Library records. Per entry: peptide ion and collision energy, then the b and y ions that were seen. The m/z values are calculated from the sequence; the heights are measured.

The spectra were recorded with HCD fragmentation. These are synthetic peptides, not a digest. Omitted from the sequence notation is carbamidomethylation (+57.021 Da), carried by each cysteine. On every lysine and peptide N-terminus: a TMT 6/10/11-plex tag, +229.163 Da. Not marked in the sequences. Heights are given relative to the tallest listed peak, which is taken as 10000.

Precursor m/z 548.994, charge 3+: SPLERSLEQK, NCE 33
252.671, 400 "y2(2+)";
317.202, 4800 "b1";
376.276, 4500 "y1";
406.745, 4099 "b5(2+)";
450.261, 1300 "b6(2+)";
495.301, 6001 "y6(2+)";
504.334, 6899 "y2";
527.339, 2800 "b3";
559.822, 500 "y7(2+)";
571.324, 5898 "b8(2+)";
616.364, 800 "y8(2+)";
633.377, 4399 "y3";
635.354, 1700 "b9(2+)";
656.382, 3601 "b4";
664.890, 10000 "y9(2+)";
833.493, 1899 "y5"

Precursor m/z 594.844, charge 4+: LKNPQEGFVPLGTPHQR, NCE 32
175.119, 200 "y1";
220.622, 200 "y3(2+)";
269.148, 800 "y4(2+)";
303.178, 200 "y2";
348.183, 100 "y6(2+)";
350.760, 100 "b2(2+)";
404.725, 100 "y7(2+)";
407.781, 1200 "b3(2+)";
440.236, 300 "y3";
453.251, 2400 "y8(2+)";
502.785, 200 "y9(2+)";
520.337, 1300 "b5(2+)";
537.289, 2200 "y4";
584.858, 1300 "b6(2+)";
613.369, 7100 "b7(2+)";
638.337, 400 "y5";
686.903, 10000 "b8(2+)";
695.358, 3101 "y6";
736.437, 6401 "b9(2+)";
808.442, 1100 "y7";
814.555, 100 "b3";
841.506, 100 "b11(2+)";
870.016, 200 "b12(2+)";
905.495, 4399 "y8"

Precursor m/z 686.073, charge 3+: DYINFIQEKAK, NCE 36
345.197, 10000 "b1";
376.276, 5801 "y1";
402.789, 6001 "y3(2+)";
447.313, 6099 "y2";
467.310, 2500 "y4(2+)";
508.260, 7500 "b2";
531.340, 4700 "y5(2+)";
587.882, 2900 "y6(2+)";
621.345, 5601 "b3";
661.416, 2700 "y7(2+)";
718.437, 4700 "y8(2+)";
735.387, 8398 "b4";
774.979, 2500 "y9(2+)";
804.571, 1899 "y3";
805.453, 2600 "b9(2+)";
840.972, 1600 "b10(2+)";
856.511, 3701 "y10(2+)";
882.456, 6201 "b5";
933.613, 2200 "y4";
995.540, 2900 "b6";
1061.672, 3201 "y5";
1123.599, 1300 "b7";
1174.756, 1300 "y6";
1252.641, 1300 "b8";
1321.824, 500 "y7";
1435.867, 800 "y8"

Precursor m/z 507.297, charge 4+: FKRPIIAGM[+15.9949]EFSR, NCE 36
175.119, 10000 "y1";
262.151, 3333 "y2";
297.537, 3333 "b3(3+)";
367.583, 3333 "b5(3+)";
367.752, 3333 "b2(2+)";
405.278, 3333 "b6(3+)";
409.219, 10000 "y3";
428.957, 3333 "b7(3+)";
445.802, 3333 "b3(2+)";
447.964, 6665 "b8(3+)";
496.976, 3333 "b9(3+)";
538.262, 8335 "y4";
539.990, 3333 "b10(3+)";
550.871, 1666 "b5(2+)";
607.413, 1666 "b6(2+)";
642.931, 1666 "b7(2+)";
671.442, 6665 "b8(2+)";
813.356, 1666 "y7";
825.472, 1666 "y12(2+)"

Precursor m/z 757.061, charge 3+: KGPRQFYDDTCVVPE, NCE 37
148.060, 300 "y1";
245.113, 10000 "y2";
344.182, 300 "y3";
449.305, 400 "b4(2+)";
586.869, 300 "b6(2+)";
587.428, 400 "b1";
668.401, 500 "b7(2+)";
725.914, 3000 "b8(2+)";
783.427, 5698 "b9(2+)";
833.951, 1400 "b10(2+)";
913.967, 1700 "b11(2+)";
963.501, 500 "b12(2+)";
1565.848, 100 "b9"

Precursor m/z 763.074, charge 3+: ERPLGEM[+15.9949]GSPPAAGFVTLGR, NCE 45
175.119, 5298 "y1";
232.140, 1600 "y2";
258.161, 800 "b2(2+)";
306.687, 200 "b3(2+)";
345.224, 1600 "y3";
359.213, 2300 "b1";
363.229, 300 "b4(2+)";
391.740, 1000 "b5(2+)";
446.272, 2300 "y4";
456.261, 3899 "b6(2+)";
494.782, 800 "y10(2+)";
515.314, 2400 "b2";
529.779, 500 "b7(2+)";
543.309, 1801 "y11(2+)";
545.341, 2100 "y5";
558.289, 700 "b8(2+)";
601.805, 1200 "b9(2+)";
650.332, 300 "b10(2+)";
692.409, 1200 "y6";
725.451, 300 "b4";
734.377, 700 "b12(2+)";
749.430, 3899 "y7";
769.895, 200 "b13(2+)";
782.472, 800 "b5";
798.406, 500 "b14(2+)";
820.468, 5698 "y8";
891.505, 5801 "y9";
911.515, 1801 "b6";
988.557, 10000 "y10";
1058.550, 100 "b7";
1085.610, 4199 "y11";
1115.572, 100 "b8";
1172.642, 500 "y12";
1202.604, 300 "b9";
1229.664, 900 "y13"

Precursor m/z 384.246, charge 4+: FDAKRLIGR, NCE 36
175.119, 2900 "y1";
232.140, 2600 "y2";
307.708, 400 "y5(2+)";
345.224, 3701 "y3";
348.240, 5801 "y7(3+)";
359.559, 500 "b5(3+)";
377.239, 2400 "b1";
386.582, 700 "y8(3+)";
458.309, 4500 "y4";
460.784, 2200 "b4(2+)";
492.266, 10000 "b2";
563.303, 900 "b3"

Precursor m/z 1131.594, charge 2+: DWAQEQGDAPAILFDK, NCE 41
345.197, 10000 "b1";
376.276, 8101 "y1";
491.303, 2000 "y2";
531.276, 5000 "b2";
602.314, 4600 "b3";
638.371, 2200 "y3";
702.390, 1400 "y11(2+)";
730.372, 3201 "b4";
751.455, 1899 "y4";
859.415, 2100 "b5";
864.539, 700 "y5";
935.576, 200 "y6";
987.473, 800 "b6";
1032.629, 1100 "y7";
1044.495, 300 "b7";
1103.666, 500 "y8";
1159.522, 2400 "b8";
1230.559, 700 "b9";
1398.649, 100 "b11"

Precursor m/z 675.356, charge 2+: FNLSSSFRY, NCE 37
182.081, 1200 "y1";
338.182, 1600 "y2";
377.239, 6099 "b1";
485.251, 800 "y3";
491.282, 9800 "b2";
572.283, 1400 "y4";
584.819, 4700 "b8(2+)";
604.366, 7598 "b3";
659.315, 1899 "y5";
691.398, 7100 "b4";
746.347, 3999 "y6";
778.430, 6802 "b5";
859.431, 3000 "y7";
865.462, 10000 "b6";
973.474, 8501 "y8";
1012.530, 4299 "b7"

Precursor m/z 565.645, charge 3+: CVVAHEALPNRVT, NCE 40
110.071, 10000 "immonium H";
120.066, 100 "y1";
293.669, 200 "y5(2+)";
375.235, 200 "y3";
390.201, 2000 "b1";
398.720, 3799 "b5(2+)";
450.251, 1000 "y8(2+)";
463.242, 3999 "b6(2+)";
489.269, 4099 "b2";
498.760, 2100 "b7(2+)";
518.780, 300 "y9(2+)";
555.302, 200 "b8(2+)";
586.331, 5000 "y5";
588.338, 6201 "b3";
659.375, 9902 "b4";
699.415, 1200 "y6";
770.452, 3000 "y7";
796.434, 300 "b5";
899.495, 2100 "y8";
925.476, 100 "b6";
1036.553, 300 "y9";
1107.591, 200 "y10"

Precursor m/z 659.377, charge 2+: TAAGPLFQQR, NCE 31
175.119, 4199 "y1";
303.178, 800 "y2";
331.218, 4199 "b1";
394.724, 100 "y6(2+)";
402.255, 4199 "b2";
431.236, 700 "y3";
473.292, 4600 "b3";
530.314, 6499 "b4";
578.305, 900 "y4";
627.366, 800 "b5";
691.389, 300 "y5";
740.450, 10000 "b6";
788.441, 2700 "y6";
845.463, 6001 "y7";
887.519, 5698 "b7";
916.500, 5298 "y8";
987.537, 8501 "y9";
1015.577, 3401 "b8";
1143.636, 3000 "b9"

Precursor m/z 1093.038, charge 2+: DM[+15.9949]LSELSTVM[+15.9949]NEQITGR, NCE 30
232.140, 2500 "y2";
333.188, 2500 "y3";
345.197, 10000 "b1";
492.233, 2500 "b2";
574.331, 5000 "y5";
605.317, 5000 "b3";
817.416, 2500 "y7";
821.391, 5000 "b5";
934.475, 2500 "b6";
1021.507, 2500 "b7";
1251.600, 2500 "y11";
1364.684, 2500 "y12"

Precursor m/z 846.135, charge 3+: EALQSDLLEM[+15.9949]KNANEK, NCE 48
359.213, 10000 "b1";
376.276, 3101 "y1";
430.250, 8799 "b2";
505.318, 900 "y2";
543.334, 4199 "b3";
581.353, 300 "y6(2+)";
619.361, 800 "y3";
671.393, 1801 "b4";
690.398, 600 "y4";
758.425, 700 "b5";
804.441, 600 "y5";
873.452, 4600 "b6";
986.536, 1000 "b7";
1099.620, 600 "b8";
1228.662, 200 "b9"